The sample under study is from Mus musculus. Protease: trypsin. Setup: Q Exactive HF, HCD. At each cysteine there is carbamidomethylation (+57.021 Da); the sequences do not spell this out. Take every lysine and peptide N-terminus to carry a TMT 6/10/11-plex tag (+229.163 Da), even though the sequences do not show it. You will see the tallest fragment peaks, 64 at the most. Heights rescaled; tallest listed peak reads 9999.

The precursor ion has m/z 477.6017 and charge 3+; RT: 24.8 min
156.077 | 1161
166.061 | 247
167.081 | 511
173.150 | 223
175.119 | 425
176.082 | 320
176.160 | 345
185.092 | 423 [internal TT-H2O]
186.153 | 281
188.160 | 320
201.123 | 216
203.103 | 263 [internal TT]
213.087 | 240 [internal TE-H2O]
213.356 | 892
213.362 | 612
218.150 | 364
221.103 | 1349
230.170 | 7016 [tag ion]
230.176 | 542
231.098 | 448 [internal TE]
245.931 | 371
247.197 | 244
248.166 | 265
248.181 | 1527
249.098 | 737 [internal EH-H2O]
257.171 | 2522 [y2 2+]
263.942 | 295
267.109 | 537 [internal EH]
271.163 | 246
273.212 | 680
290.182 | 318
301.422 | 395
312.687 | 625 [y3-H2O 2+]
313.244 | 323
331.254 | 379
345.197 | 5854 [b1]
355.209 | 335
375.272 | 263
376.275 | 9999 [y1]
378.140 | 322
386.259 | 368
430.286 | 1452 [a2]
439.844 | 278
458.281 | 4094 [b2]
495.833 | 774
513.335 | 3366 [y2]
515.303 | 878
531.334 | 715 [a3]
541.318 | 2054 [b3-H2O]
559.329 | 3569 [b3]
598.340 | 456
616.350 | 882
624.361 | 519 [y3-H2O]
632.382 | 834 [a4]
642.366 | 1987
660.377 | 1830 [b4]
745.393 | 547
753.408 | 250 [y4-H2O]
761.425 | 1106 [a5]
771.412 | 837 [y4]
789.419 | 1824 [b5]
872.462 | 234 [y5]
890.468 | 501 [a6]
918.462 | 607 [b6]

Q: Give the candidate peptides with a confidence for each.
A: DLTTEEHK (secure, 99%)